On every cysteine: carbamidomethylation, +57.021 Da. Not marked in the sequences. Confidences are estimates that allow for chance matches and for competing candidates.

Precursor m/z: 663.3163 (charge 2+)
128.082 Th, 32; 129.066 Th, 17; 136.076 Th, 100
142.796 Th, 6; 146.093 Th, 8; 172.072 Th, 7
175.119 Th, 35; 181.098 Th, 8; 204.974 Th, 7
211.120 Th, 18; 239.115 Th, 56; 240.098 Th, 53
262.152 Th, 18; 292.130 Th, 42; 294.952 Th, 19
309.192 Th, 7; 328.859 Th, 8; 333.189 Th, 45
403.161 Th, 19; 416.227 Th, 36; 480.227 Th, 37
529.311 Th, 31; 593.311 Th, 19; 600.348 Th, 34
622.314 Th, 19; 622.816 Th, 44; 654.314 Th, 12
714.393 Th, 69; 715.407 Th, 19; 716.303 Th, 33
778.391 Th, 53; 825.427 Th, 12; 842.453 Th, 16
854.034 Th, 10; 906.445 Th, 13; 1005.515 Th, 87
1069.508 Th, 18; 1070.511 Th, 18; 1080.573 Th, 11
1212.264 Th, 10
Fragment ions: 136.076 (imm Y), 175.119 (y1), 239.115 (b2-H2O), 240.098 (b2-NH3), 262.152 (y2), 292.130 (int. QY), 333.189 (y3), 403.161 (b3-NH3), 416.227 (y4-CH4SO), 480.227 (y4), 529.311 (y5-CH4SO), 593.311 (y5), 600.348 (y6-CH4SO), 654.314 (precursor-H2O++), 714.393 (y7-CH4SO), 716.303 (b6-NH3), 778.391 (y7), 842.453 (y8-CH4SO), 906.445 (y8), 1005.515 (y9-CH4SO), 1069.508 (y9), 1070.511 (y9 isotope)
Proposed sequence: QQYQNALM(+15.99)ASR (secure)
Modifications: oxidation on M8
Elemental formula: C54H88N18O19S
Calculated monoisotopic mass: 1324.6194 Da
Cleavages seen: 8 of 10
Taxon: Homo sapiens
Order taken from the database: N5-A6

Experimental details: Organism of origin: Homo sapiens. The protease here was trypsin. Fragmentation used: HCD.